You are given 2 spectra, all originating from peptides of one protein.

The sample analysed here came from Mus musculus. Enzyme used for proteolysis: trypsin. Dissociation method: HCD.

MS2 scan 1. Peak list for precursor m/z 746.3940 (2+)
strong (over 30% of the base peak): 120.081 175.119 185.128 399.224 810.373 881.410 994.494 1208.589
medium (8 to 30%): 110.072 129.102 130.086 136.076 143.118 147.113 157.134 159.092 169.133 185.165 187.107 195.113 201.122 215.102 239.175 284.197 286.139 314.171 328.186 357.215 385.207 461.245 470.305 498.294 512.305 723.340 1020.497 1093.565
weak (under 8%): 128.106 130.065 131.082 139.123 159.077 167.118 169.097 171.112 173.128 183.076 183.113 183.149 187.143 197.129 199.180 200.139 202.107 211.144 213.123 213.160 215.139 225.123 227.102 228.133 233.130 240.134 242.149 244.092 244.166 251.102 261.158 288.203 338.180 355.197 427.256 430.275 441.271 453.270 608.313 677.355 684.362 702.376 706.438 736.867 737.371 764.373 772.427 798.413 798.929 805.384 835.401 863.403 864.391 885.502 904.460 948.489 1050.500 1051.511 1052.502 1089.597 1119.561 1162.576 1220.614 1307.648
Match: LAVDVIASS[Formyl]FGQTR
Conf.: 90%
Next best: none close
Marked peaks:
  175.12 y1
  461.25 y4
  608.31 y5
  723.34 y6
  810.37 y7
  881.41 y8
  994.49 y9
  1093.57 y10
  1208.59 y11
  1307.65 y12
  185.13 b2
  284.20 b3
  399.22 b4
  498.29 b5
  863.40 y8-H2O
  864.39 y8-NH3
  167.12 b2-H2O
  157.13 a2
  131.08 internal AS-CO
  143.12 internal AV-CO
  159.08 internal AS
  171.11 internal AV
  185.17 internal VI-CO
  187.11 internal VD-CO
  213.16 internal VI
  215.10 internal VD
  286.14 internal AVD
  314.17 internal VDV
  328.19 internal DVI
  385.21 internal AVDV
  427.26 internal VDVI
  120.08 Imm-F

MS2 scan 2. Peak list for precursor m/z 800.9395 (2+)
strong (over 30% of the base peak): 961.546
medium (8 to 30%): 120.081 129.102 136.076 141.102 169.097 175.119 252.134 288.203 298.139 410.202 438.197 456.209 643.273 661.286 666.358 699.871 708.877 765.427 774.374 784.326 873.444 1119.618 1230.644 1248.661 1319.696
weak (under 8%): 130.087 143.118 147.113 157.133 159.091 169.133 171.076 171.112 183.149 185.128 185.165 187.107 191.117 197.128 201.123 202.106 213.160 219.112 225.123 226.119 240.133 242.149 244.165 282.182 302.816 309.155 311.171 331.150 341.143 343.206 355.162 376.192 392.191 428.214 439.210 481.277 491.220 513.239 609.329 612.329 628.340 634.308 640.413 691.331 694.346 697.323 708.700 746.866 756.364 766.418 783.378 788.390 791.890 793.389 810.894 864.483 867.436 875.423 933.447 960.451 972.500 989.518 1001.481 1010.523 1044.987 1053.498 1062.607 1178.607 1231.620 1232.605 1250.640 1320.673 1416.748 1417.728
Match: LAPAT[Formyl]GTPVVGGLTYR
Conf.: 90%
Next best: none close
Marked peaks:
  175.12 y1
  609.33 y5
  666.36 y6
  765.43 y7
  961.55 y9
  481.28 y9^2+
  1119.62 y11
  1248.66 y12
  1319.70 y13
  1416.75 y14
  708.88 y14^2+
  185.13 b2
  282.18 b3
  1230.64 y12-H2O
  1231.62 y12-NH3
  699.87 y14-H2O^2+
  157.13 a2
  240.13 internal APA
  298.14 internal PAT[Formyl]
  355.16 internal PAT[Formyl]G
  456.21 internal PAT[Formyl]GT
  136.08 Imm-Y

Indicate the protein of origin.
Arginase-2, mitochondrial (Arg2, O08691).

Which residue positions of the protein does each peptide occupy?
LAPATGTPVVGGLTYR (259-274), LAVDVIASSFGQTR (314-327).

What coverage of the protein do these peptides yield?
8% of the sequence (30 out of 354 residues).